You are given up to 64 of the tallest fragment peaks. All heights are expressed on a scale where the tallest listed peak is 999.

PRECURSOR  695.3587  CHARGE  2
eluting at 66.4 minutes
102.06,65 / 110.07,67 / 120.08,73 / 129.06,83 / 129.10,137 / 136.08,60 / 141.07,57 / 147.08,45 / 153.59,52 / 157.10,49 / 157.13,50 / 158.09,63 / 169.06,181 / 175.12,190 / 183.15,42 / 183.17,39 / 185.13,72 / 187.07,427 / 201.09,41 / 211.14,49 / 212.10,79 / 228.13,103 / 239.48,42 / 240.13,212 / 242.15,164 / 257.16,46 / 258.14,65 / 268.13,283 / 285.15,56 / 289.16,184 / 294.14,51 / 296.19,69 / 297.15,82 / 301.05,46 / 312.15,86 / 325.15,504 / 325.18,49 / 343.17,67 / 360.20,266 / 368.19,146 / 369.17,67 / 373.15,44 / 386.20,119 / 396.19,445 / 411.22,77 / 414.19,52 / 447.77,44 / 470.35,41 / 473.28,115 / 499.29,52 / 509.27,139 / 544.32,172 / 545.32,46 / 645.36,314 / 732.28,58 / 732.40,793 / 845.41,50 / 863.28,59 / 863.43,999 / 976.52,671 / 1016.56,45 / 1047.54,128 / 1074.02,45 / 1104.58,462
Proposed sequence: EGVGALMSTAIAGGR - firm, 99%
Mods: none
Formula: C57H100N18O20S
Intensity explained: 77%
Bonds covered: 11 of 14
Source protein: Pyruvate, phosphate dikinase (ppdK, A0A0K2GF53)
Organism: Nitrospira moscoviensis
Neutral mass: 1388.703 Da
Residues whose order the peaks leave open: E1-G2, G4-A5
Peaks accounted for: y9 = 863.43; y8 = 732.40; y10 = 976.52; b4-H2O = 325.15; y12 = 1104.58; b5-H2O = 396.19; b2 = 187.07; y7 = 645.36; b3-H2O = 268.13; y4 = 360.20; y1 = 175.12; y3 = 289.16; b2-H2O = 169.06; y6 = 544.32; GAL internal = 242.15; b6-H2O = 509.27; GV-CO internal = 129.10; a5 = 386.20; y5 = 473.28; VGA internal = 228.13; GA internal = 129.06; AL internal = 185.13; y4-NH3 = 343.17; a1 = 102.06; a3 = 258.14; y1-NH3 = 158.09; GVGA internal = 285.15; b5 = 414.19; AL-CO internal = 157.13; GV internal = 157.10

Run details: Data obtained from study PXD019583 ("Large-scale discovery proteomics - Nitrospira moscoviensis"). Source organism: Nitrospira moscoviensis. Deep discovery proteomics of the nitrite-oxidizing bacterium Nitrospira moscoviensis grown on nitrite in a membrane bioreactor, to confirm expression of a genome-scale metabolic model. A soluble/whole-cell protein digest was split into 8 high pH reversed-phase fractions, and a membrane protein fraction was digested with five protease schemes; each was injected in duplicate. Experimental condition: run type: fraction series; strain: M-1; genome: NZ_CP011801.1; material: cells; medium: NOB mineral salts medium with nitrite; setting: membrane bioreactor, steady state; extract: soluble protein fraction, high pH reversed-phase fractionated; fraction: high pH fraction 8. The proteins underwent trypsin digestion. MS instrument: Q Exactive.